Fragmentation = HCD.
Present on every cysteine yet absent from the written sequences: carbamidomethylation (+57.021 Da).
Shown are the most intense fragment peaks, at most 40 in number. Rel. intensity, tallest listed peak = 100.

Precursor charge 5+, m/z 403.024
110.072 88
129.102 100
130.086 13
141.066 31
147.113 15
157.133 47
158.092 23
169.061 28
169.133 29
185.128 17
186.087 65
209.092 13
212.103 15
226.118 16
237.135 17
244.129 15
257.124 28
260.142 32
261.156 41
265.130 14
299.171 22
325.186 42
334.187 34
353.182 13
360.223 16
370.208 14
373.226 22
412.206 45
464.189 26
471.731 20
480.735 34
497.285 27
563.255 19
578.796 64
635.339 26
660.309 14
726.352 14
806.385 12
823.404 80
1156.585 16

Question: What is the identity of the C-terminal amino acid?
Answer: Lysine, K.

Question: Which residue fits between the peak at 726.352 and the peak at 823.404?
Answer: They sit 97.052 apart, and that matches proline (P) (residue mass 97.053).

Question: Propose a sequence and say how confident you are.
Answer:
  LGGELGSKIPVHPNDHVNK, 90%

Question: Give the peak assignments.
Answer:
110.072 H immonium
129.102 y(1)-H2O+
130.086 y(1)-NH3+
147.113 y(1)+
212.103 int. PN
237.135 int. VH
244.129 y(2)-NH3+
261.156 y(2)+
334.187 int. PVH
360.223 y(3)+
412.206 y(7)++
464.189 int. HPND
471.731 y(8)-H2O++
480.735 y(8)++
497.285 y(4)+
563.255 int. PNDHV
578.796 y(10)++
635.339 y(11)++
660.309 int. PVHPND
726.352 y(6)+
806.385 y(7)-NH3+
823.404 y(7)+
1156.585 y(10)+

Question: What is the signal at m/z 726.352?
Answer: You are looking at y(6)+ at m/z 726.352, which corresponds to the last 6 residues (NDHVNK), charge 1+.

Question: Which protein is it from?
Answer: Fumarate hydratase, mitochondrial (FH, P07954), residues 165 to 183.